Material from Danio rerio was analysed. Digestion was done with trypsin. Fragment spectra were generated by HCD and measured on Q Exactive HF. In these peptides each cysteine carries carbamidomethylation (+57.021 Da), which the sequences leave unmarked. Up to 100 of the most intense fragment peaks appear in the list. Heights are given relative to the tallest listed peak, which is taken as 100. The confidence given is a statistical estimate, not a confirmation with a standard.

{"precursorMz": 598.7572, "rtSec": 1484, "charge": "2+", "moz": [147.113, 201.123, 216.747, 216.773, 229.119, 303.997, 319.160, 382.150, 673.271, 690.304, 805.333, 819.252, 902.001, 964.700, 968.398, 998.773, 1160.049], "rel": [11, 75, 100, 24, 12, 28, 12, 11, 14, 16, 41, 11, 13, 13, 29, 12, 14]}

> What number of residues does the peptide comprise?
Residues: 10.

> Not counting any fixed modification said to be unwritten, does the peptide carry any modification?
No, none to report.

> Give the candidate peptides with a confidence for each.
1) DLYDQDQDGK | very strong, 99%

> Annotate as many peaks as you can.
y1+: 147.113
a2+: 201.123
b2+: 229.119
y3+: 319.160
y6+: 690.304
y7+: 805.333
y8+: 968.398

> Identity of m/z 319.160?
Identity of m/z 319.160: y3+ - the last 3 residues (DGK), charge 1+.

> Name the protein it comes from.
Zgc:110594 (rcn2, Q4KMH6), residues 245 to 254.